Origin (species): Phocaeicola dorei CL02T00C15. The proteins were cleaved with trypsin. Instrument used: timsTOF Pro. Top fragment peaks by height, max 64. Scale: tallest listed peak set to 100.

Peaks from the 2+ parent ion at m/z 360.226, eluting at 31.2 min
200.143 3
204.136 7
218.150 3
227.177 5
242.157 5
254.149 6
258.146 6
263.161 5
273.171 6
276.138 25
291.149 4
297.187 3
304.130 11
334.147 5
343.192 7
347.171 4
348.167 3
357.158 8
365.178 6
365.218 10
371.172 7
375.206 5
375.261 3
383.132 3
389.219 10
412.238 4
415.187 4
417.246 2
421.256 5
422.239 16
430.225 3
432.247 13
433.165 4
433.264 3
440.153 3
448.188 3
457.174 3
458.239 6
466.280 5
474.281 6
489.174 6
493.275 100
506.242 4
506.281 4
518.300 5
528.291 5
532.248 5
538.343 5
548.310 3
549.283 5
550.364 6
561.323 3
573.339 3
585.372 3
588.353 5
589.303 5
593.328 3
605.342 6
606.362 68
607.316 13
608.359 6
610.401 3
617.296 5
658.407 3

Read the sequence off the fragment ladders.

Converting the precursor at m/z 360.226 (2+) to neutral mass gives 718.437 Da.

y ladder as read from the C-terminus, with water plus a proton (19.018) as the base:
y2 218.150: +199.132 = a gap that may be A + K (this step gives no order)
y3 365.218: +147.068 = F
y4 422.239: +57.021 = G
y5 493.275: +71.036 = A
y6 606.362: +113.087 = L/I
Delta (MH+ - last y): 113.08 = L/I

With a proton (1.007) as the starting point, the b ladder from the N-terminus reads:
b2 227.177: +226.170 = maybe L/I + L/I
b? 573.339: +346.162 = a gap, not read here
Step from the last b ion to MH+ less water: 128.10 = K

b 573.339 plus y 218.150 differs from the neutral mass plus two protons by 71.04 = A

IIAGFAK is the matched peptide, and its calculated mass is 718.438 Da. Telling L from I takes more than these masses.

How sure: almost certain, 99%
Fragment assignments:
* 218.150 = y2+
* 227.177 = b2+
* 347.171 = internal AGFA
* 365.218 = y3+
* 389.219 = internal IAGF
* 422.239 = y4+
* 493.275 = y5+
* 573.339 = b6+
* 606.362 = y6+